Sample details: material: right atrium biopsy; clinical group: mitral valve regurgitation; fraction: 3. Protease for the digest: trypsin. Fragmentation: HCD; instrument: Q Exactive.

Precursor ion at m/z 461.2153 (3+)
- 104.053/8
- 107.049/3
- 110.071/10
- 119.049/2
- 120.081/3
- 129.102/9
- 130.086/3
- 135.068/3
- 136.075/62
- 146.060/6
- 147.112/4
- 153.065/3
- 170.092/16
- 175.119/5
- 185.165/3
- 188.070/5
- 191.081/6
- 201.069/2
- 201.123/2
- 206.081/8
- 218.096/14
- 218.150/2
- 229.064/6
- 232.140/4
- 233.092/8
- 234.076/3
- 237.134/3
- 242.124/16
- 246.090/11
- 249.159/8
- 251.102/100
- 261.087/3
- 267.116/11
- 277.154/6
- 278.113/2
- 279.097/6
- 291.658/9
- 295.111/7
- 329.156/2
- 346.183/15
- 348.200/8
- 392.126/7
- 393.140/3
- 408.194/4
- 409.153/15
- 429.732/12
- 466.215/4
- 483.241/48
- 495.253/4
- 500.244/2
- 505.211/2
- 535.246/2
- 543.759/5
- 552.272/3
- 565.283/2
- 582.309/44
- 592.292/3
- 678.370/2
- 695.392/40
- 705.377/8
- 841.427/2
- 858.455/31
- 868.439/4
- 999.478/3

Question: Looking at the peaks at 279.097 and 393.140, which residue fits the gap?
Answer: Spacing 114.043 -> asparagine (N), residue mass 114.043.

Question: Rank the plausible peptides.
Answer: DYNMYLVHNGR, 99%

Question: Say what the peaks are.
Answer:
  104.053 imm M
  110.071 imm H
  136.075 imm Y
  175.119 y(1)
  218.096 int. NM-28
  232.140 y(2)
  237.134 int. VH
  242.124 y(4)^2+
  246.090 int. NM
  249.159 int. YL-28
  251.102 a(2)
  261.087 b(2)-18
  267.116 int. MY-28
  277.154 int. YL
  278.113 int. YN
  279.097 b(2)
  291.658 y(5)^2+
  295.111 int. MY
  329.156 y(3)-17
  346.183 y(3)
  348.200 y(6)^2+
  393.140 b(3)
  408.194 int. MYL
  409.153 int. YNM
  429.732 y(7)^2+
  466.215 y(4)-17
  483.241 y(4)
  495.253 y(8)^2+
  543.759 y(9)-17^2+
  552.272 y(9)^2+
  565.283 y(5)-17
  582.309 y(5)
  678.370 y(6)-17
  695.392 y(6)
  841.427 y(7)-17
  858.455 y(7)